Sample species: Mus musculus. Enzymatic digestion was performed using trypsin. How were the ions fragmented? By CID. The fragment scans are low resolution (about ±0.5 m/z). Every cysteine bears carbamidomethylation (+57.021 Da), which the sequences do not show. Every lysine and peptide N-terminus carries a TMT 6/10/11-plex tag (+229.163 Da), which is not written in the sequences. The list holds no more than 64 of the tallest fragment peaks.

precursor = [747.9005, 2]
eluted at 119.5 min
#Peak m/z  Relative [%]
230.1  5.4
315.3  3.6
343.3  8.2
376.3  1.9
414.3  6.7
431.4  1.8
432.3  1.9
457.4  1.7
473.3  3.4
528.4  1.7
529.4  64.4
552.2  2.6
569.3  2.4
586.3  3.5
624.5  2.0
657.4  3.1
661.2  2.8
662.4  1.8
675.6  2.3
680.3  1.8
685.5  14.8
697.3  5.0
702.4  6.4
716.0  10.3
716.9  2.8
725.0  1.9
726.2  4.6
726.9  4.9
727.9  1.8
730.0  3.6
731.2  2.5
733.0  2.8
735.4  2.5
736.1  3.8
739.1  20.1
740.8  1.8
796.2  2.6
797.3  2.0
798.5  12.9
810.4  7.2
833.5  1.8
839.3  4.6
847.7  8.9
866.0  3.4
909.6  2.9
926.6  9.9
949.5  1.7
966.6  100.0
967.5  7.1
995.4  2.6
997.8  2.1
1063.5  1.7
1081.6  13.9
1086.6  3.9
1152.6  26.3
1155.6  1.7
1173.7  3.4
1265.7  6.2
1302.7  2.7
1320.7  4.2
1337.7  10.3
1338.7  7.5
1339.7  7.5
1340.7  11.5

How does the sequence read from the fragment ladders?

The precursor sits at m/z 747.9005 with charge 2+, so the neutral mass is 1493.786 Da.

Starting from water plus a proton (19.018), the y series reads from the C-terminus:
y? 569.3: +550.3 = an unresolved gap
y? 697.3: +128.0 = Q
y? 810.4: +113.1 = L/I
y? 966.6: +156.2 = a gap consistent with R, or G + V
y? 1081.6: +115.0 = D
y? 1152.6: +71.0 = A
From the end of the y ladder to the whole peptide (MH+): 342.2 = L/I with the terminal +229.16

Here is the b series, read from the N-terminus and starting from a proton (1.007):
b1 343.3: +342.3 = L/I with the terminal +229.16
b2 414.3: +71.0 = A
b3 529.4: +115.1 = D
b4 586.3: +56.9 = G
b5 685.5: +99.2 = V
b6 798.5: +113.0 = L/I
b7 926.6: +128.1 = Q
b8 1086.6: +160.0 = C(+57.02)
b9 1173.7: +87.1 = S
b10 1320.7: +147.0 = F
The last b ion falls 156.1 short of MH+ minus water, which corresponds to R

Record: peptide LADGVIQCSFR, matched; mass 1493.786 Da, calculated. Caveat: nothing in these steps tells L from I.

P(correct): 0.99
Identified fragments: 315.3 = a1, 343.3 = b1, 414.3 = b2, 529.4 = b3, 552.2 = y4-17, 569.3 = y4, 586.3 = b4, 685.5 = b5, 697.3 = y5, 739.1 = parent-18(2+), 798.5 = b6, 810.4 = y6, 926.6 = b7, 966.6 = y8, 967.5 = y8+i, 1063.5 = y9-18, 1081.6 = y9, 1086.6 = b8, 1152.6 = y10, 1173.7 = b9, 1302.7 = b10-18, 1320.7 = b10